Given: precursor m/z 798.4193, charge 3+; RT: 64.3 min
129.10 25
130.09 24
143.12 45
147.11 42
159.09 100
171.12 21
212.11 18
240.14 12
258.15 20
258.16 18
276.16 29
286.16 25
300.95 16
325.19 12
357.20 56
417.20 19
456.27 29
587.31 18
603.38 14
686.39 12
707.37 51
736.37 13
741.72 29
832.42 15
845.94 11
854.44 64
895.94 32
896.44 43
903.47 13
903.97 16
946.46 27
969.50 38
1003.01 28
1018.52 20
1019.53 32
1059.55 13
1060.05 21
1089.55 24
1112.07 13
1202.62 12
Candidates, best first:
#1 AVWVMVPAGIPTNSTIDTLIEK + a calcium ion in place of two protons (+37.947 Da) (site open) (40%)
#2 anything else (60%)
Peaks accounted for: 147.11 [y1], 276.16 [y2], 603.38 [y5], 854.44 [y16++], 903.97 [y17++], 969.50 [y18++], 1112.07 [y20++], 741.72 [y20+++], 171.12 [b2], 357.20 [b3], 456.27 [b4], 587.31 [b5], 129.10 [y1-H2O], 130.09 [y1-NH3], 258.15 [y2-H2O], 143.12 [a2], 258.16 [internal-VW-CO], 286.16 [internal-VW], 325.19 [internal-VPAG], 417.20 [internal-WVM], 159.09 [immonium W]

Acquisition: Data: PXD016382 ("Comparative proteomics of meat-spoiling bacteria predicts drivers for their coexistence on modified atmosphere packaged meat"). Recorded for this sample: material: bacterial cells; medium: meat simulation medium; time: exponential growth phase. For digestion, trypsin was used. Instrument and fragmentation method: Q Exactive HF-X, HCD.